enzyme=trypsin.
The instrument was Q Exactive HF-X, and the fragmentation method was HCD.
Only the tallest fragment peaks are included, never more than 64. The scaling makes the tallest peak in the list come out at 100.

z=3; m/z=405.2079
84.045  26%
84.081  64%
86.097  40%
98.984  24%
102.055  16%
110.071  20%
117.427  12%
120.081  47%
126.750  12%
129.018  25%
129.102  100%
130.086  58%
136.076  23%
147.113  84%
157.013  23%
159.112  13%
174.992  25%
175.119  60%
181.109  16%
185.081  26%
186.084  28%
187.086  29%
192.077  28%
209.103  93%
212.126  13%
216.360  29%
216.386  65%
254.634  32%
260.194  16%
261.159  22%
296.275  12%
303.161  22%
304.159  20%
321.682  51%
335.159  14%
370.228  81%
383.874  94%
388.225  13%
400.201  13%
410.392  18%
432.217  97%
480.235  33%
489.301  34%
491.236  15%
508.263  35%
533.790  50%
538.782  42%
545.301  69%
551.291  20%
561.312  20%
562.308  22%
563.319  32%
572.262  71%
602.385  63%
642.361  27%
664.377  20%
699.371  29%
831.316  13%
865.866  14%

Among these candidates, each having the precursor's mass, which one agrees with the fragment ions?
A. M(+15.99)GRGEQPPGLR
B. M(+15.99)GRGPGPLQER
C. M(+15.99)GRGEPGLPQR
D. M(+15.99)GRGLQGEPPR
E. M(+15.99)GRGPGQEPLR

B - M(+15.99)GRGPGPLQER.

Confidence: 0.99
Peak assignments:
- 84.045: imm(E-H2O)
- 86.097: imm(L/I)
- 102.055: imm(E)
- 175.119: y1
- 304.159: y2
- 321.682: y5++
- 335.159: b7++
- 383.874: precursor-CH4SO+++
- 432.217: y3
- 508.263: b6-CH4SO
- 533.790: y10++
- 545.301: y4
- 572.262: b6
- 642.361: y5
- 699.371: y6
Apparently also in the isolation window: AHLGTALK [z=2] - y1 147.113, b2 209.103, y2 260.194, y5 489.301, b6 551.291, y6 602.385, b7 664.377